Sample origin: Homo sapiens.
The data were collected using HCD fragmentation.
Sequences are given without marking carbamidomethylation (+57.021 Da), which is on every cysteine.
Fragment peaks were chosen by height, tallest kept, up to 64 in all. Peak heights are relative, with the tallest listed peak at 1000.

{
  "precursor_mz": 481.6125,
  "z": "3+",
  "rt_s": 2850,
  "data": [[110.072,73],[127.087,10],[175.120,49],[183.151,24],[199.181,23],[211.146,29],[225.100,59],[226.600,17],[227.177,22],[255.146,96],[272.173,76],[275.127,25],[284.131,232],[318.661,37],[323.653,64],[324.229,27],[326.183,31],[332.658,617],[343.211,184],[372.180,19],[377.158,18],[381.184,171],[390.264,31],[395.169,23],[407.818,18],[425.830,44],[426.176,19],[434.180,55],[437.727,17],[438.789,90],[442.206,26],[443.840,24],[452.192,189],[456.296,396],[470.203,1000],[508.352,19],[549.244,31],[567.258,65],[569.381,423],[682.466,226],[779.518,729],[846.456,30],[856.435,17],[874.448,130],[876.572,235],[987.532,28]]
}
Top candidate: HSSTGPPPLLLAPR
How sure: 99%
Share of listed intensity explained: 96%
Backbone bonds with an ion: 10 of 13
From protein: Transcriptional repressor p66-alpha (GATAD2A, Q86YP4)
Position in protein: 260-273
Species: Homo sapiens
Order not shown by the fragments: H1-S2, S3-G5
Ions assigned: imm. H at 110.07 | y1 at 175.12 | internal-PL-CO at 183.15 | internal-LL-CO at 199.18 | internal-PL at 211.15 | b2 at 225.10 | b5-H2O^2 at 226.60 | internal-LL at 227.18 | y2-NH3 at 255.15 | y2 at 272.17 | b6-H2O^2 at 275.13 | b6^2 at 284.13 | b7-H2O^2 at 323.65 | internal-PLL at 324.23 | y3-NH3 at 326.18 | b7^2 at 332.66 | y3 at 343.21 | b8-H2O^2 at 372.18 | b8^2 at 381.18 | y7^2 at 390.26 | b4-H2O at 395.17 | b9^2 at 437.73 | y8^2 at 438.79 | a5 at 442.21 | b5-H2O at 452.19 | y4 at 456.30 | b5 at 470.20 | internal-PLLLA at 508.35 | b6-H2O at 549.24 | b6 at 567.26 | y5 at 569.38 | y6 at 682.47 | y7 at 779.52 | a9 at 846.46 | b9-H2O at 856.44 | b9 at 874.45 | y8 at 876.57 | b10 at 987.53